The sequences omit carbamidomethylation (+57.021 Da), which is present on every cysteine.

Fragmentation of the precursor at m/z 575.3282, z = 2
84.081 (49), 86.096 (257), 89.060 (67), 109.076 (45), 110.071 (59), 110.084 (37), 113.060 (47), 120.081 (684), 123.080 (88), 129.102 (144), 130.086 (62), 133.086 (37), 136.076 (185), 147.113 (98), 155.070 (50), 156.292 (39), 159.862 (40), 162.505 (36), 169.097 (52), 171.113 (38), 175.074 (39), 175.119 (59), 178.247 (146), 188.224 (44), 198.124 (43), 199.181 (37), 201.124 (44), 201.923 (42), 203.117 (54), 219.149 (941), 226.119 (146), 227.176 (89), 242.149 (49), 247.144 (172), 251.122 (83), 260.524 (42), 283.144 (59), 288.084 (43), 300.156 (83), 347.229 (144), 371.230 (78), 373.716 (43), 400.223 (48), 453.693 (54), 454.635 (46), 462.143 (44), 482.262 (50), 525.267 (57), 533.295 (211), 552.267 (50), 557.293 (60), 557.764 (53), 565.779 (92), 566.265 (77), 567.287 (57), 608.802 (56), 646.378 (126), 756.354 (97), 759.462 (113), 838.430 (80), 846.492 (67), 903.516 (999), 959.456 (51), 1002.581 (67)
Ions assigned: 147.113 [y1], 347.229 [y3], 533.295 [y5], 646.378 [y6], 759.462 [y7], 846.492 [y8], 903.516 [y9], 1002.581 [y10], 247.144 [b2], 129.102 [y1-H2O], 130.086 [y1-NH3], 371.230 [y7-H2O²⁺], 219.149 [a2], 171.113 [int IG], 199.181 [int LI-CO], 201.124 [int SL], 227.176 [int LI], 300.156 [int IGE], 84.081 [imm(K-NH3)], 86.096 [imm(L/I)], 120.081 [imm(F)]
Likeliest peptide: FVGSLIGEVTK
How sure: 99%
Modifications: none
Molecular formula: C53H88N12O16
Theoretical neutral mass: 1148.6441 Da
Precursor mass error: -2.0 ppm
Bonds covered: 8 of 10
Measured neutral mass: 1148.642 Da
Order not fixed by the main ion series: G7-E8, V9-T10

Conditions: The biological source of the sample is Prevotella intermedia ATCC 25611 = DSM 20706. Experimental condition: strain: ATCC 25611. Proteins were cut into peptides with trypsin. Data were collected on Orbitrap Fusion Lumos.